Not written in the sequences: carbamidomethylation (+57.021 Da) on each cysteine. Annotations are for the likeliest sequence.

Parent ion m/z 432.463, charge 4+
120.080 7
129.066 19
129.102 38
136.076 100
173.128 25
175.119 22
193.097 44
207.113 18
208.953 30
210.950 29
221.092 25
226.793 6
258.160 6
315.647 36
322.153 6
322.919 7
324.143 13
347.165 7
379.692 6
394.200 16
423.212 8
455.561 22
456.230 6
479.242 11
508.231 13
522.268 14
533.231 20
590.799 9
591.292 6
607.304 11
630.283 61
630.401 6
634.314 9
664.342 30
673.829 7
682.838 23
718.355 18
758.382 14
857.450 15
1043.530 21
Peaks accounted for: y1 (175.12), y3 (347.17), y5 (533.23), y6 (630.28), y6^2 (315.65), y7 (758.38), y7^2 (379.69), y8 (857.45), y9 (1043.53), y9^2 (522.27), y10^2 (590.80), y10^3 (394.20), y11^2 (634.31), y11^3 (423.21), y12^2 (682.84), y12^3 (455.56), y13^2 (718.36), y13^3 (479.24), b2 (129.07), y12-H2O^2 (673.83), internal GY-CO (193.10), internal GY (221.09), internal PSH (322.15), internal HW (324.14), internal PSHW (508.23), internal PSHWV (607.30), Imm-Y (136.08)
Potential peptides: {"AGYAPSHWVKPGEGDR": 0.99}
Modified residues: none; Elemental formula: C77H111N23O23; Bonds covered: 12 of 15; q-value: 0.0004; Observed mass: 1725.823 Da; Residues whose order the peaks leave open: A1-G2, G12-E13, G14-D15

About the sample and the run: Origin (species): Olea europaea subsp. europaea. The sample: strain: cultivar Galega vulgar, embryogenic line; material: conditioned culture medium (secretome). The protease here was trypsin. Which instrument? Orbitrap Exploris 240.